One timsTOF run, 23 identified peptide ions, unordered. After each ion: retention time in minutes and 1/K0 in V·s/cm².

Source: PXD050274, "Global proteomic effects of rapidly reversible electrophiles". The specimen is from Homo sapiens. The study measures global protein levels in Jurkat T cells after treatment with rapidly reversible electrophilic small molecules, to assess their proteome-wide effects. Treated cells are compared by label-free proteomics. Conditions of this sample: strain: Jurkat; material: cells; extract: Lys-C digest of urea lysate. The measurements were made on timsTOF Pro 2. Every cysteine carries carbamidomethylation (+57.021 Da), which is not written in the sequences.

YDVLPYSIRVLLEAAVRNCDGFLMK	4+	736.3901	54.2	0.962
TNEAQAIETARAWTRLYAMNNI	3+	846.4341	42.9	0.968
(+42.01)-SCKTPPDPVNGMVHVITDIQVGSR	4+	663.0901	35.9	0.903
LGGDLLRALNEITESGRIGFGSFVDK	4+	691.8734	50.8	0.937
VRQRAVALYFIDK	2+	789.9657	28.9	1.064
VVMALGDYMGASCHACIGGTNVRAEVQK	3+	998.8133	32.2	1.127
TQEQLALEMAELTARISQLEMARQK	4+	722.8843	46.6	0.949
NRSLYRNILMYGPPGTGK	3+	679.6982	30.4	0.871
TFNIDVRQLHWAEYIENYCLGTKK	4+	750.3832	41.8	0.958
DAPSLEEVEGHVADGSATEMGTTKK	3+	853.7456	30.2	1.086
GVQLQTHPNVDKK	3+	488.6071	16.7	0.752
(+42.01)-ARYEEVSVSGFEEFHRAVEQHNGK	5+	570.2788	34.2	0.820
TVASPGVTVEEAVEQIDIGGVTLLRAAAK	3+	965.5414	54.6	1.159
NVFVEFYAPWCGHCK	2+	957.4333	40.0	1.173
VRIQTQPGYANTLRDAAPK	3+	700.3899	24.7	0.970
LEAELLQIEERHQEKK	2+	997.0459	25.6	1.207
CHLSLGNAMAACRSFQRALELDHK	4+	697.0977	34.3	0.957
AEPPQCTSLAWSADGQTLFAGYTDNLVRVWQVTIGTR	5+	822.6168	56.0	0.991
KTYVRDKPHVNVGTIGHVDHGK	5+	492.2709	17.5	0.826
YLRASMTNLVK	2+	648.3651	26.3	0.976
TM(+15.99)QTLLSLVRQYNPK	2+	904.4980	36.5	1.187
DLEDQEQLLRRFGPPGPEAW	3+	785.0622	43.7	0.898
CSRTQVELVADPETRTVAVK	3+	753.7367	26.0	1.040